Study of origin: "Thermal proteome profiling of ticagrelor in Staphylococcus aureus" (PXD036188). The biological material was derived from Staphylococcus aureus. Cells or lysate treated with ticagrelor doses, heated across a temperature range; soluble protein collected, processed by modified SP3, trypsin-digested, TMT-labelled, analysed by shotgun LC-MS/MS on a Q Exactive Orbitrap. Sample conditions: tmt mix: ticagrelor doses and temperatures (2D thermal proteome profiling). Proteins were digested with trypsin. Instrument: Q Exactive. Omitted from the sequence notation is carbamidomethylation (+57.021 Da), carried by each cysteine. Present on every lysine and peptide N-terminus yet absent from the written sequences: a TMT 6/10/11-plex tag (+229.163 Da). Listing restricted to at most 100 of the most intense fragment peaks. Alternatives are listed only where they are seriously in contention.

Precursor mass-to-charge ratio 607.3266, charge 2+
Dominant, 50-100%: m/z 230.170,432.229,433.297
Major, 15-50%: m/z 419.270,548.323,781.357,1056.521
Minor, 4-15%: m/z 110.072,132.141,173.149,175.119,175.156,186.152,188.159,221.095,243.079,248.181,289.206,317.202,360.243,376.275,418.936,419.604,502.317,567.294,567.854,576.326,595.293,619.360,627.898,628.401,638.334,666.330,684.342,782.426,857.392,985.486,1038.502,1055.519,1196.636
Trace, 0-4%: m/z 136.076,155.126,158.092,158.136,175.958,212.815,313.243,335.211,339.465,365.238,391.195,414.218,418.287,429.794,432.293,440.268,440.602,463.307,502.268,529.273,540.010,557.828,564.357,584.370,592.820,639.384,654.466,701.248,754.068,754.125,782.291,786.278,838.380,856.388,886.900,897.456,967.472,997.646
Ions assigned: 376.275 y1 +K, 433.297 y2 +G, 548.323 y3 +N(+0.98), 619.360 y4 +A, 782.426 y5 +Y, 897.456 y6 +D, 317.202 b1 +S, 432.229 b2 +D, 595.293 b3 +Y, 666.330 b4 +A, 781.357 b5 +N(+0.98), 838.380 b6 +G, 414.218 b2-H2O, 289.206 a1, 567.294 a3, 638.334 a4, 136.076 imm. Y, 230.170 cleaved tag
First choice: SDYAN(+0.98)GK (0.99)
Molecular formula: C47[13C]8H86N10[15N]2O18
Monoisotopic mass: 1212.6392 Da
Precursor error: -0.5 ppm
Explained intensity: 57%
Cleavages seen: 6 of 6
Observed mass: 1212.639 Da
Stretches of unproven order: none